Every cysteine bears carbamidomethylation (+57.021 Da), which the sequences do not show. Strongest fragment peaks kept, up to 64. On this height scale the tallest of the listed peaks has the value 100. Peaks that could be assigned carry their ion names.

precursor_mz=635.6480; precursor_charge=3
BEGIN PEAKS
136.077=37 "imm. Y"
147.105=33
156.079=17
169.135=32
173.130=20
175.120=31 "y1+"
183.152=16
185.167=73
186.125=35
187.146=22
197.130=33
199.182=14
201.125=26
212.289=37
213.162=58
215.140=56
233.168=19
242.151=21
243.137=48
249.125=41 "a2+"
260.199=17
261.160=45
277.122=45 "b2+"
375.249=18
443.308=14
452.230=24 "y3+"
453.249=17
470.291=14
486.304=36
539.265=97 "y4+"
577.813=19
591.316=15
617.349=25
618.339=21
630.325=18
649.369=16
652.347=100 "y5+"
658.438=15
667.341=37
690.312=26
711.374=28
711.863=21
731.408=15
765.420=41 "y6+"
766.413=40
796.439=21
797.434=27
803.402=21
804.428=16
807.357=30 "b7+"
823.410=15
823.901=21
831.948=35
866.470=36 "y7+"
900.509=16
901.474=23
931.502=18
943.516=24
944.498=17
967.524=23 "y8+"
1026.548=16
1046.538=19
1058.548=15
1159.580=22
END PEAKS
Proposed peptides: {"FELSSQDMTTLLSYNR": "near certain"}
Modified residues: none
Formula: C82H129N21O29S
Monoisotopic mass: 1903.8986 Da
Error: +12.4 ppm
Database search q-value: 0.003
From protein: Aldo-keto reductase family 1 member B1 (AKR1B1, P15121)
Location: 279-294
Measured neutral mass: 1903.922 Da

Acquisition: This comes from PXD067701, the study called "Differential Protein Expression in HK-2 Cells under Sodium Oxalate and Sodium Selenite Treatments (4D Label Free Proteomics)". The sample under study is from Homo sapiens. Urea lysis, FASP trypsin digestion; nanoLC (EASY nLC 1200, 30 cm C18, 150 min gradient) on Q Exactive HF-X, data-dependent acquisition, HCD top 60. The sample: strain: HK-2; material: cells. Proteolysis: trypsin. Fragmentation | HCD.